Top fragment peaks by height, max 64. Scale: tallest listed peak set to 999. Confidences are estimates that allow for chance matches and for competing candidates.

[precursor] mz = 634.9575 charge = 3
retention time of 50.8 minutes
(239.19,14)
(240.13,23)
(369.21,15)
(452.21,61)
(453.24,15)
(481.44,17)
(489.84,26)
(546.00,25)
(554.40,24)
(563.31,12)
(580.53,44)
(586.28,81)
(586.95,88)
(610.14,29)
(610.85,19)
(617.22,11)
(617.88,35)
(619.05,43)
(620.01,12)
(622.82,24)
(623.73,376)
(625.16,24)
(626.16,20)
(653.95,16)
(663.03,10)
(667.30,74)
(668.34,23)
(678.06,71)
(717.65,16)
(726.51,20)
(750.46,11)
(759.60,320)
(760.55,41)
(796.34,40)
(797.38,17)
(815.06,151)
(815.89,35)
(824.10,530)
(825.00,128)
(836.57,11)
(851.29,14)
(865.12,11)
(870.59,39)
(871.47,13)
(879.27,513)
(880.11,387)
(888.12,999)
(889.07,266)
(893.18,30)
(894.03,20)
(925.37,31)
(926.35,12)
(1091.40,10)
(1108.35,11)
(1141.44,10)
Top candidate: KQEYGRSEEESQGYGR
Est. probability: 99%
Modified residues: none | Theoretical neutral mass: 1901.8504 Da | Precursor error: +0.2 ppm | Protein: Uncharacterized protein (KIW84_011824, A0A9D5BFW8) | Position in protein: 201-216 | Protein's organism: Pisum sativum | Precursor neutral mass: 1901.851 Da | Order not shown by the fragments: G5-R6, S7-E8, S11-Q12, G13-R16
Labelled peaks:
(239.19,14) (unknown)
(240.13,23) (b2-NH3)
(369.21,15) (unknown)
(452.21,61) (y4)
(453.24,15) (y4 isotope)
(481.44,17) (unknown)
(489.84,26) (b8^2)
(546.00,25) (unknown)
(554.40,24) (b9^2)
(563.31,12) (unknown)
(580.53,44) (unknown)
(586.28,81) (y15-H2O^3)
(586.95,88) (unknown)
(610.14,29) (unknown)
(610.85,19) (unknown)
(617.22,11) (unknown)
(617.88,35) (unknown)
(619.05,43) (b10^2)
(620.01,12) (unknown)
(622.82,24) (unknown)
(623.73,376) (unknown)
(625.16,24) (unknown)
(626.16,20) (unknown)
(653.95,16) (unknown)
(663.03,10) (unknown)
(667.30,74) (y6)
(668.34,23) (y6 isotope)
(678.06,71) (y12^2)
(717.65,16) (unknown)
(726.51,20) (unknown)
(750.46,11) (unknown)
(759.60,320) (y13^2)
(760.55,41) (unknown)
(796.34,40) (y7)
(797.38,17) (y7 isotope)
(815.06,151) (y14-H2O^2)
(815.89,35) (unknown)
(824.10,530) (y14^2)
(825.00,128) (unknown)
(836.57,11) (unknown)
(851.29,14) (unknown)
(865.12,11) (unknown)
(870.59,39) (unknown)
(871.47,13) (unknown)
(879.27,513) (unknown)
(880.11,387) (unknown)
(888.12,999) (y15^2)
(889.07,266) (unknown)
(893.18,30) (unknown)
(894.03,20) (unknown)
(925.37,31) (y8)
(926.35,12) (y8 isotope)
(1091.40,10) (unknown)
(1108.35,11) (unknown)
(1141.44,10) (y10)

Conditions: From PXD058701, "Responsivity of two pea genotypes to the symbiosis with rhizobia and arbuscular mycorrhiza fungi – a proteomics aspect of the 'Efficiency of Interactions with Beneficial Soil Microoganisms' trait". Sample from Lathyrus oleraceus. The study compares root proteome responses of a highly symbiotically responsive pea genotype (k-8274) and a low-responsive genotype (k-3358) grown in non-sterile soil. Plants were left uninoculated, given mineral nitrogen, inoculated with rhizobia, or co-inoculated with rhizobia and arbuscular mycorrhizal fungi, and roots were harvested after four weeks. This deposit holds only a subset of runs (control and rhizobia plus AMF). Recorded for this sample: strain: k-3358 (low responsive); material: root; treatment: Rhizobium leguminosarum bv. viciae RCAM 1026 + arbuscular mycorrhizal fungi; time: 4 weeks growth; medium: non-sterile soil. Proteolysis: trypsin. Recorded with CID fragmentation (instrument: LTQ Orbitrap). The fragment scans are low resolution (about ±0.5 m/z).